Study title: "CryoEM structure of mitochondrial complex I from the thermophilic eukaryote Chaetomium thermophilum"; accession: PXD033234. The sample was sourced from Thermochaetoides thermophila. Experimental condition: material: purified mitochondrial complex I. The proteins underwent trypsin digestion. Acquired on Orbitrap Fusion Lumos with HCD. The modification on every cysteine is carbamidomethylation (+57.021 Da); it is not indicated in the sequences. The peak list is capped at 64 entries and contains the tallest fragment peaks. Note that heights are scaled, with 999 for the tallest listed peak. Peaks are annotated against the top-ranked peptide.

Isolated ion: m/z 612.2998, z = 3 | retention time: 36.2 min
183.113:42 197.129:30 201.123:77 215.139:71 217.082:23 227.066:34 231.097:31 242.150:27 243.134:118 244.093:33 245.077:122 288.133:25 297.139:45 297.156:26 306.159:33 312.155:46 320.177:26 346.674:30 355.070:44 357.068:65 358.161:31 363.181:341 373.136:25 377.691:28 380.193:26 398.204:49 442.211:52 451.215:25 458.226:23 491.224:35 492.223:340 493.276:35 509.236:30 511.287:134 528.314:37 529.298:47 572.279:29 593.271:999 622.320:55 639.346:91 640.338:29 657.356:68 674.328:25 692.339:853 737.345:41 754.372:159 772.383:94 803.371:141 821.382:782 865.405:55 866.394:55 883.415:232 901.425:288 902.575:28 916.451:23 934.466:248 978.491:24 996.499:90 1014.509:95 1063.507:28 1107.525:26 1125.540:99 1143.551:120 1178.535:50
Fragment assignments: [(306.159, "y2"), (363.181, "y3"), (492.223, "y4"), (593.271, "y5"), (297.139, "y5++"), (692.339, "y6"), (346.674, "y6++"), (821.382, "y7"), (934.466, "y8"), (1063.507, "y9"), (1178.535, "y10"), (529.298, "b5"), (657.356, "b6"), (772.383, "b7"), (901.425, "b8"), (451.215, "b8++"), (1014.509, "b9"), (1143.551, "b10"), (572.279, "b10++"), (288.133, "y5-H2O++"), (674.328, "y6-H2O"), (803.371, "y7-H2O"), (916.451, "y8-H2O"), (297.156, "b3-H2O"), (398.204, "b4-H2O"), (511.287, "b5-H2O"), (639.346, "b6-H2O"), (320.177, "b6-H2O++"), (754.372, "b7-H2O"), (377.691, "b7-H2O++"), (883.415, "b8-H2O"), (442.211, "b8-H2O++"), (996.499, "b9-H2O"), (1125.540, "b10-H2O"), (183.113, "int(VT-H2O)"), (197.129, "int(TL-H2O)"), (201.123, "int(VT)"), (215.139, "int(TL)"), (217.082, "int(DE-CO)"), (227.066, "int(DE-H2O)"), (231.097, "int(TE)"), (242.150, "int(LQ)"), (243.134, "int(EL)"), (244.093, "int(QD)"), (245.077, "int(DE)"), (358.161, "int(DEL)"), (373.136, "int(QDE)"), (458.226, "int(TLQD)")]
Leading candidate: EGKTLQDELEVTEGMR
Confidence: near certain, 99%
Elemental formula: C75H127N21O30S
Error: -0.1 ppm
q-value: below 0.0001
Source protein: Mitochondrial heat shock protein 60-like protein (CTHT_0006080, G0RYB3)
Location: 205-220
Taxon: Chaetomium thermophilum
Neutral mass: 1833.878 Da
Order not shown by the fragments: E1-L5, M15-R16